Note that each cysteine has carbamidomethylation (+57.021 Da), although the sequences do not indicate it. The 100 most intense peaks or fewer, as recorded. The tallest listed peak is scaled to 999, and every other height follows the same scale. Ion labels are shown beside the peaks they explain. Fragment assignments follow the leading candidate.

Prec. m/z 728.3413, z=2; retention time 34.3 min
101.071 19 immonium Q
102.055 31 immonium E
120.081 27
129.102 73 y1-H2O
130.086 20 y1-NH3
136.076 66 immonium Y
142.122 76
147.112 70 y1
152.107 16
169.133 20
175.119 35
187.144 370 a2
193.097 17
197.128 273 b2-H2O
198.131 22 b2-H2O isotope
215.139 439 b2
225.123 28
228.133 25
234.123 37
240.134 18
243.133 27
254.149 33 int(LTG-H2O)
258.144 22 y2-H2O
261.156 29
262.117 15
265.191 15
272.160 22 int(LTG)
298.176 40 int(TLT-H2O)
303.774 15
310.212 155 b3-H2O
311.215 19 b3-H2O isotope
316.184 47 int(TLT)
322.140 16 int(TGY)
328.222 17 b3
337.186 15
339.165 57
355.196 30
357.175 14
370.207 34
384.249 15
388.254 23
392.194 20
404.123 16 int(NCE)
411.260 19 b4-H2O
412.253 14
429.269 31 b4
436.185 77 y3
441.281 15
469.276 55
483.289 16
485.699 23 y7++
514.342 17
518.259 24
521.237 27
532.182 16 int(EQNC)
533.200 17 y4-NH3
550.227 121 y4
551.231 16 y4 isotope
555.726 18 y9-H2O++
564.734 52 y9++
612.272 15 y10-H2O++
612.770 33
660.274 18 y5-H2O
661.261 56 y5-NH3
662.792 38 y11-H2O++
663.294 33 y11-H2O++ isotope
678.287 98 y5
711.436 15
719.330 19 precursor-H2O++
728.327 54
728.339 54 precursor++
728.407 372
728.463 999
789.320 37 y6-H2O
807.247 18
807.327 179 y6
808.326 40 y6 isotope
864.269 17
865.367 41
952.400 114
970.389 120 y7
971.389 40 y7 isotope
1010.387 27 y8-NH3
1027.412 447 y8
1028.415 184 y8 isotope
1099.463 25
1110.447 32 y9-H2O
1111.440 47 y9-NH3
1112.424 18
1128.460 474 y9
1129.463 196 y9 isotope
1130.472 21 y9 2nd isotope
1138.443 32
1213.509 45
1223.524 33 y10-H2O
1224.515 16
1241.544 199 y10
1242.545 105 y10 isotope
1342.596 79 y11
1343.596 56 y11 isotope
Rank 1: ITLTGYEQNCEK (prob. 99%)
Formula: C61H98N16O23S
Monoisotopic mass: 1454.6711 Da
Mass error: -2.1 ppm
Bond coverage: 10 of 11
Protein: Vigilin-like (LOC116290901, A0A6P8HFY0)
Observed mass: 1454.668 Da
Order not shown by the fragments: C10-E11

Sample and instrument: Organism(s): Actinia fragacea. Sample details: material: nematocysts; extract: SDT buffer protein extract, trypsin digest. The protease used was trypsin. The measurements were made on Q Exactive HF.